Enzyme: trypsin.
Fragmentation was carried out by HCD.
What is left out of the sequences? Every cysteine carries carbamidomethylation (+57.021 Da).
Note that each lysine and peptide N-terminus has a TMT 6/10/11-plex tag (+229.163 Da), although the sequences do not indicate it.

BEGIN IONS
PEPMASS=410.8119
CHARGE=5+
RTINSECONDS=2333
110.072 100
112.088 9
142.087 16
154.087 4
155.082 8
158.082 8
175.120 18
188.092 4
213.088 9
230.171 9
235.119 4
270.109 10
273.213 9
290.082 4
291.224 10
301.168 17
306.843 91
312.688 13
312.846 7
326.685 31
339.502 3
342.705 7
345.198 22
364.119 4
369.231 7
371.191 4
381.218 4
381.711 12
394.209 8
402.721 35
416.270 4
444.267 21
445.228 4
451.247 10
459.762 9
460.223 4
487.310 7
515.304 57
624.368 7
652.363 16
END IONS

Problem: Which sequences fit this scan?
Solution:
1) DVAHLGPDPHRQS(ph)RR (prob. 0.99)

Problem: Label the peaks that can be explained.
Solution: imm H (110.072) | imm R-NH3 (112.088) | GP internal (155.082) | y_1 (175.120) | PD internal (213.088) | whole tag (230.171) | PH internal (235.119) | GPD internal (270.109) | b_4^2 (326.685) | y_7^3 (339.502) | y_5-H3PO4^2 (342.705) | b_1 (345.198) | a_2 (416.270) | b_2 (444.267) | y_7-H3PO4^2 (459.762) | y_6^2 (460.223) | a_3 (487.310) | b_3 (515.304) | a_4 (624.368) | b_4 (652.363)

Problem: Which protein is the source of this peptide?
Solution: Dihydropyrimidinase-related protein 2 (Dpysl2, A0AAQ4VMY7), residues 70 to 84.

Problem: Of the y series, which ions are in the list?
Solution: y1, y6 and y7.

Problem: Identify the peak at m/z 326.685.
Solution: That peak, m/z 326.685, is b_4^2: the first 4 residues (DVAH), charge 2+.